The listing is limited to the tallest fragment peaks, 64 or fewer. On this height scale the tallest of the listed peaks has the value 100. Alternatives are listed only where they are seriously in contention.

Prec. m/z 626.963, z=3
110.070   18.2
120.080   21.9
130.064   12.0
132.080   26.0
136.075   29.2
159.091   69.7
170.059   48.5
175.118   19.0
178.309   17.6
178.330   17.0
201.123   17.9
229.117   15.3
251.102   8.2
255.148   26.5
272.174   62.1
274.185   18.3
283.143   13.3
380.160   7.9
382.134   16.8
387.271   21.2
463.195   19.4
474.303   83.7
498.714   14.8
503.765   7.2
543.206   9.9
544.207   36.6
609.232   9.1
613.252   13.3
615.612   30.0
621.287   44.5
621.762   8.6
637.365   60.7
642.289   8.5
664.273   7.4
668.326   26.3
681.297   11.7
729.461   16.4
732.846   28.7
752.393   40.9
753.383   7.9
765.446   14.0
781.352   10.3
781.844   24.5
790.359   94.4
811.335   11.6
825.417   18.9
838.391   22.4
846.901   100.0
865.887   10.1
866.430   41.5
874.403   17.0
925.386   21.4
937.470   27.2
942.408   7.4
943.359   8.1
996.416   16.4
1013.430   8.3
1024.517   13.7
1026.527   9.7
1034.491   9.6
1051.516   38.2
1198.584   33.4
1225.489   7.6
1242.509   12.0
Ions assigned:
175.118,y1+
274.185,y2+
387.271,y3+
474.303,y4+
637.365,y5+
752.393,y6+
866.430,y7+
937.470,y8+
1051.516,y9+
1198.584,y10+
668.326,y11++
732.846,y12++
790.359,y13++
846.901,y14++
681.297,b5+
942.408,b7+
1242.509,b10+
621.762,b10++
1034.491,y9-NH3+
781.352,y13-H2O++
781.844,y13-NH3++
838.391,y14-NH3++
925.386,b7-NH3+
463.195,b7-NH3++
996.416,b8-NH3+
498.714,b8-NH3++
1225.489,b10-NH3+
613.252,b10-NH3++
272.174,a2+
621.287,p-NH3+++
201.123,int. SI
229.117,int. LD
251.102,int. YS
382.134,int. DEH
110.070,imm. H
120.080,imm. F
136.075,imm. Y
159.091,imm. W
Rank 1: WLDEHFNANDYSIVR
Confidence: firm
Lower-ranked matches: nothing close
Modifications: none; Formula: C85H119N23O26; Explained intensity: 73%; Bonds covered: 14 of 14; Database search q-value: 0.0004; Source protein: Elongation factor 1-gamma 1 (FGENESH: predicted gene_11.40, A0A0K3CL51); Precursor neutral mass: 1877.867 Da; Residues the ladder does not order: none

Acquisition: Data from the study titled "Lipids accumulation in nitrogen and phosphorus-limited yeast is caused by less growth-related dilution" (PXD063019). The study covers Yarrowia lipolytica and Rhodotorula toruloides. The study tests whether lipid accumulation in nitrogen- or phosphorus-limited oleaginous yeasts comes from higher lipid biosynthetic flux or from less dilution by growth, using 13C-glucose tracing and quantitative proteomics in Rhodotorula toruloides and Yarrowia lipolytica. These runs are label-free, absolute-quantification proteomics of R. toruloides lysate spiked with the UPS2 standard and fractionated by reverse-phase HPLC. The sample: strain: IFO0880; material: cells; method: label-free data-dependent acquisition, Orbitrap Fusion Lumos. The protease used was trypsin. Fragmentation by HCD.